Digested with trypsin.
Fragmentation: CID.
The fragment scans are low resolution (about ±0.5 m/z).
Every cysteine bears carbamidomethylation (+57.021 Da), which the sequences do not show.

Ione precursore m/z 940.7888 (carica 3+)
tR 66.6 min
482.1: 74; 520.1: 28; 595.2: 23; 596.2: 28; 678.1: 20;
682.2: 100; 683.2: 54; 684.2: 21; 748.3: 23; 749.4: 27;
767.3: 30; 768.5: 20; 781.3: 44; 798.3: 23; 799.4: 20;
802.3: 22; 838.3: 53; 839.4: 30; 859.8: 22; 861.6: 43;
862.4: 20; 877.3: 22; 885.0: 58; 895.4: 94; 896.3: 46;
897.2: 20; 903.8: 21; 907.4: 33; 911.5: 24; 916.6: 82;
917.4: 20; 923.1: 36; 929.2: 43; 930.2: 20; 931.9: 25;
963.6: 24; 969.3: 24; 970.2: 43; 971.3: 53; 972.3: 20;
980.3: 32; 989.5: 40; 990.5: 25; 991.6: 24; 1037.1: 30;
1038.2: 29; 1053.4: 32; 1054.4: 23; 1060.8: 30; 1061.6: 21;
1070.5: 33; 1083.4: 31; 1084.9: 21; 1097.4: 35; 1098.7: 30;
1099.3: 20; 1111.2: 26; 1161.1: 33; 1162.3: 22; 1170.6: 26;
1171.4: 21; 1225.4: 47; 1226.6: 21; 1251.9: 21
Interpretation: IIKDFMLQGGDFTEGDGTGGVSIYGSR
Confidence: 0.99
Alternative assignments: none
Modifications: none; Chemical formula: C123H190N32O42S; Calculated monoisotopic mass: 2819.3436 Da; Precursor mass error: +0.3 ppm; Intensity explained: 46%; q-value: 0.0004; Precursor neutral mass: 2819.345 Da; Residues whose order the peaks leave open: I1-M6, G9-E14, G15-D16, G17-T18, Y24-R27
Matched peaks: {"482.1": "y4", "595.2": "y5", "682.2": "y6", "683.2": "y6 iso1", "748.3": "b6", "781.3": "y7", "798.3": "b14++", "838.3": "y8", "839.4": "y8 iso1", "877.3": "y9-H2O", "895.4": "y9", "896.3": "y9 iso1", "916.6": "y19++", "963.6": "b18++", "980.3": "y20++", "989.5": "b8", "990.5": "b8 iso1", "1037.1": "y21++", "1053.4": "y11", "1054.4": "y11 iso1", "1070.5": "b21++", "1225.4": "y13", "1226.6": "y13 iso1"}